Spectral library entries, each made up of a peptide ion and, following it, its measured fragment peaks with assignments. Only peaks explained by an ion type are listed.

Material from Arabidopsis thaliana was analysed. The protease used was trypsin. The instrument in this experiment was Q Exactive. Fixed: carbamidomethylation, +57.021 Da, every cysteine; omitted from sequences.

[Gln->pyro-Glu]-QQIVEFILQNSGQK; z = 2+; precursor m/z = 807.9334
    120.082/14 immonium F
    129.103/9 y1-H2O
    130.087/6 y1-NH3
    147.113/9 y1
    185.165/10 int. IV-CO
    201.124/5 int. VE-CO
    202.084/2 int. NS
    212.103/3 a2
    213.161/8 int. IV
    229.119/27 int. VE
    233.167/5 int. FI-CO
    240.099/32 b2
    242.150/4 int. QI
    243.110/1 int. QN
    249.123/1 int. EF-CO
    257.163/1 y2-H2O
    258.146/3 y2-NH3
    261.160/4 int. FI
    275.170/1 y2
    277.118/4 int. EF
    325.188/41 a3
    332.195/11 y3
    342.204/10 int. IVE
    353.183/100 b3
    355.236/1 int. ILQ
    372.192/3 int. EFI-H2O
    376.189/12 int. VEF
    387.162/4 int. QNSG
    390.204/4 int. EFI
    419.227/19 y4
    424.257/23 a4
    452.252/61 b4
    489.272/3 int. IVEF
    516.246/9 y5-NH3
    533.271/32 y5
    581.296/40 b5
    643.321/8 y6-H2O
    644.303/21 y6-NH3
    661.330/27 y6
    728.367/13 b6
    756.408/1 y7-H2O
    757.391/9 y7-NH3
    774.415/61 y7
    841.449/1 b7
    870.468/5 y8-NH3
    887.500/33 y8
    1017.536/6 y9-NH3
    1034.569/41 y9
    1145.593/6 y10-H2O
    1146.584/8 y10-NH3
    1163.612/33 y10
    1245.653/1 y11-NH3
How sure: 99%

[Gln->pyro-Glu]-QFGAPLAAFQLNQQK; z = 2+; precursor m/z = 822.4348
    120.082/34 immonium F
    129.103/30 y1-H2O
    130.087/9 y1-NH3
    147.114/15 y1
    169.098/5 int. AP
    183.150/100 int. PL-CO
    211.145/41 int. PL
    228.135/7 int. LN
    257.162/6 y2-H2O
    258.146/9 y2-NH3
    259.109/34 b2
    275.173/8 y2
    276.136/15 int. FQ
    282.182/52 int. APL
    288.135/20 a3
    316.129/36 b3
    347.172/7 int. AFQ
    353.220/23 int. APLA
    359.173/33 a4
    385.221/12 y3-H2O
    386.206/15 y3-NH3
    387.168/83 b4
    403.233/9 y3
    456.226/7 a5
    484.220/26 b5
    517.275/37 y4
    569.313/18 a6
    597.306/27 b6
    613.330/7 y5-NH3
    628.350/11 int. PLAAFQ
    629.356/14 y11^2
    630.360/35 y5
    668.342/16 b7
    741.400/21 y6-NH3
    758.420/29 y6
    888.467/9 y7-NH3
    905.490/50 y7
    959.506/8 y8-NH3
    976.525/58 y8
    1030.536/12 y9-NH3
    1047.564/78 y9
    1160.655/11 y10
    1240.678/5 y11-NH3
    1257.701/31 y11
How sure: 99%

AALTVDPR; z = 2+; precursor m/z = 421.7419
    143.082/7 b2
    157.109/1 y1-H2O
    158.093/8 y1-NH3
    175.120/40 y1
    255.147/4 y2-NH3
    272.173/100 y2
    387.203/2 y3
    486.270/4 y4
    587.316/13 y5
    700.396/5 y6
How sure: 99%

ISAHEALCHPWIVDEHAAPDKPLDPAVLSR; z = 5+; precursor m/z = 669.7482
    159.092/4 immonium W
    169.098/5 int. AP
    173.129/6 a2
    175.120/10 y1
    183.114/5 b2-H2O
    201.124/7 b2
    209.104/5 int. AH
    213.089/6 int. PD
    256.146/6 int. PW-CO
    284.143/11 int. PW
    321.702/17 y6^2
    326.173/10 int. PLD
    338.147/7 int. AHE
    341.184/16 int. PDK
    375.237/8 y3
    397.226/4 int. PWI
    412.221/4 int. APDK
    474.308/12 y4
    484.285/8 y9^2
    510.247/8 b9^2
    538.266/8 b5
    545.344/11 y5
    548.336/4 y10^2
    572.642/5 y16^3
    609.304/8 b6
    632.637/8 b16^3
    642.398/100 y6
    651.807/5 b11^2
    654.375/14 y12^2
    666.348/13 precursor-NH3^5
    689.892/9 y13^2
    708.355/5 b12^2
    722.390/7 b7
    725.413/10 y14^2
    757.426/18 y7
    776.078/5 y21^3
    815.400/30 b14^2
    870.514/6 y8
    879.924/13 b15^2
    882.418/10 b8
    948.460/5 b16^2
    967.566/26 y9
    991.482/5 a9
    1010.486/4 b18-H2O^2
    1019.487/18 b9
    1022.056/4 y19^2
How sure: 99%

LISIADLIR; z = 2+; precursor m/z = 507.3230
    158.093/1 y1-NH3
    173.129/9 int. IS-CO
    175.120/10 y1
    199.181/53 a2
    201.124/5 int. IS
    227.177/13 b2
    271.177/2 y2-NH3
    272.162/1 int. SIA
    288.205/2 y2
    296.198/5 b3-H2O
    300.157/2 int. IAD
    314.209/4 b3
    384.262/2 y3-NH3
    385.247/1 int. ISIA
    387.190/3 int. SIAD
    401.289/17 y3
    413.240/1 int. IADL
    499.292/1 y4-NH3
    516.318/6 y4
    587.354/22 y5
    700.439/10 y6
    769.454/2 y7-H2O
    770.446/2 y7-NH3
    787.471/100 y7
    900.558/5 y8
How sure: 99%

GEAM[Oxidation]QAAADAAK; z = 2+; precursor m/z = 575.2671
    129.103/41 y1-H2O
    130.087/17 y1-NH3
    147.114/51 y1
    159.077/42 a2
    187.072/78 b2
    200.105/4 int. QA
    218.151/23 y2
    219.081/24 int. AM[Oxidation]
    240.099/28 b3-H2O
    258.110/93 b3
    276.102/14 int. M[Oxidation]Q
    289.187/41 y3
    329.148/24 int. AAAD
    347.139/19 int. AM[Oxidation]Q
    387.134/4 b4-H2O
    404.216/26 y4
    405.146/13 b4
    438.203/7 y9-NH3^2
    446.717/7 y9^2
    475.253/26 y5
    546.291/75 y6
    566.266/5 precursor-H2O^2
    617.328/100 y7
    727.376/13 y8-H2O
    728.361/60 y8-NH3
    745.388/57 y8
    892.424/13 y9
    899.459/17 y10-CH4SO
    963.457/5 y10
How sure: 99%